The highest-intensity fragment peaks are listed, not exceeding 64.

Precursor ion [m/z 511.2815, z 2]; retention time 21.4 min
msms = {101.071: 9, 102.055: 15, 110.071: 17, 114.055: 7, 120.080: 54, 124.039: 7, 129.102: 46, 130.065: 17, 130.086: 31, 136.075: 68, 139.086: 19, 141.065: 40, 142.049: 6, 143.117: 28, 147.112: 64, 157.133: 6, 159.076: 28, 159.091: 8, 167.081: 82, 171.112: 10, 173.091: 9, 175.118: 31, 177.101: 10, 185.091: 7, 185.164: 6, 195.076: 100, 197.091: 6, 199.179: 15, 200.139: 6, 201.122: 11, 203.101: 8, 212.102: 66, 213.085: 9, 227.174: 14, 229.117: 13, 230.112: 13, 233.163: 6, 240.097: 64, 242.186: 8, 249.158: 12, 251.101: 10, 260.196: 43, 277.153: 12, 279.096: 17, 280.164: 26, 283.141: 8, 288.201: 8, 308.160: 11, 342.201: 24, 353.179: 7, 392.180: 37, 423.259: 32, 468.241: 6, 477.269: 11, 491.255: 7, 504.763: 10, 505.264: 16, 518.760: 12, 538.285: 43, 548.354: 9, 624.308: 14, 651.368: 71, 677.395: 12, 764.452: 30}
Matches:
  (cam)-EALLDYLK (weak)
  E(cam)ALLDYLK (very weak)
Neutral mass: 1020.548 Da
Peak labels under the best match: 651.368 = y5, 136.075 = immonium Y, 147.112 = y1, 240.097 = b2-H2O, 129.102 = y1-H2O, 260.196 = y2, 538.285 = y4, 392.180 = internal-LDY, 423.259 = y3, 130.086 = y1-NH3, 764.452 = y6, 159.076 = a1, 342.201 = internal-LLD, 505.264 = internal-LLDY, 102.055 = immonium E, 230.112 = a2, 242.186 = y2-H2O, 353.179 = b3-H2O

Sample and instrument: Proteins were proteolysed with trypsin. The instrument in this experiment was Q Exactive HF; ions were fragmented by HCD.